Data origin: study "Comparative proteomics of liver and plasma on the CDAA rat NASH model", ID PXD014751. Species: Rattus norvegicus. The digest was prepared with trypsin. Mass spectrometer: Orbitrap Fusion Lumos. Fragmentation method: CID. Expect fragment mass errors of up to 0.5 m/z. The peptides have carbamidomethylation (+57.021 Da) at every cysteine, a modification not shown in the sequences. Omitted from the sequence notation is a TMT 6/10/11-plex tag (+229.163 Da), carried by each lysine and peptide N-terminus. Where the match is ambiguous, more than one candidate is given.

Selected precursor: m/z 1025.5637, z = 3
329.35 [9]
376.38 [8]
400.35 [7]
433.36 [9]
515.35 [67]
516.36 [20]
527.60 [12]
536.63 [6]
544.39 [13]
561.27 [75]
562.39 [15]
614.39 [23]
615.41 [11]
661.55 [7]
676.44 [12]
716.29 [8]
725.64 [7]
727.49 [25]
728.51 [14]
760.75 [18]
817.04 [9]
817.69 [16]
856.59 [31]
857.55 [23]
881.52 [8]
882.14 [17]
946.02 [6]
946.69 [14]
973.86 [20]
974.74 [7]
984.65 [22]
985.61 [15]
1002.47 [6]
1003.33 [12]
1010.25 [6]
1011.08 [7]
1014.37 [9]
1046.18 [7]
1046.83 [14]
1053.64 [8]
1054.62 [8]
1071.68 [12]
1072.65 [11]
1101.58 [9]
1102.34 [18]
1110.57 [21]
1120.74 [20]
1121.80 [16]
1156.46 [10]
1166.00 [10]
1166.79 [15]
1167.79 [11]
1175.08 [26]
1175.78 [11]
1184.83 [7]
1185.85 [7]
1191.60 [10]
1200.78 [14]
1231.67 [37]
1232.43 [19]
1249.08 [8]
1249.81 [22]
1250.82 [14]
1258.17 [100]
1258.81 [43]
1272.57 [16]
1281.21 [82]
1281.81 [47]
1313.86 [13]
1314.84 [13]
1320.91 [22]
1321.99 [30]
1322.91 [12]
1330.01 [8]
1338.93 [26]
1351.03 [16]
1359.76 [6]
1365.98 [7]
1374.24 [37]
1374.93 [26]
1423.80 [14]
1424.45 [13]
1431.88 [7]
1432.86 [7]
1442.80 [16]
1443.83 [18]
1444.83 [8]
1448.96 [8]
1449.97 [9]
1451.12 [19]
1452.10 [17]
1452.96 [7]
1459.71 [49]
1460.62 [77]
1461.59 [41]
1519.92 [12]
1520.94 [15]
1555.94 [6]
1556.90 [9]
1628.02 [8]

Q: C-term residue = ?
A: Lysine [K].

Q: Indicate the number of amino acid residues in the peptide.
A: It contains 22 residues.

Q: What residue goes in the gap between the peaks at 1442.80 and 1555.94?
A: Observed difference: 113.14. Matching residue: leucine or isoleucine (L/I). Residue mass: 113.08.

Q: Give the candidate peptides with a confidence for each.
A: VADVLEQSLEELAQAESKDQGK
Chance of being right: 99%

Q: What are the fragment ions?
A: b1+ 329.35; y1+ 376.38; b2+ 400.35; y2+ 433.36; b3+ 515.35; b3+ isotope 516.36; y3-NH3+ 544.39; y3+ or y6++ 561.27; b4+ 614.39; b4+ isotope 615.41; y4+ 676.44; b5+ 727.49; b5+ isotope 728.51; y11++ 817.04; b6+ 856.59; y12++ 881.52; y13++ 946.02; b7+ 984.65; b7+ isotope 985.61; y14++ 1002.47; y15++ 1046.18; b8-H2O+ 1053.64; b8+ 1071.68; y6+ 1120.74; y6+ isotope 1121.80; b9+ 1184.83; y7+ 1249.81; y7+ isotope 1250.82; b19++ 1258.17; b10+ 1313.86; b10+ isotope 1314.84; y8+ 1320.91; b20++ 1321.99; y9-NH3+ 1431.88; y9-NH3+ isotope 1432.86; b11+ 1442.80; b11+ isotope 1443.83; y9+ 1448.96; y10+ 1519.92; y10+ isotope 1520.94; b12+ 1555.94

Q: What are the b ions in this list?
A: b1, b2, b3, b4, b5, b6, b7, b8, b9, b10, b11, b12, b19 and b20.

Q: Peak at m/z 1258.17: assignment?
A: The signal at m/z 1258.17 is annotated b19++: the first 19 residues (VADVLEQSLEELAQAESKD), charge 2+.

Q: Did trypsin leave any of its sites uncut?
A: Uncut after K18; total 1.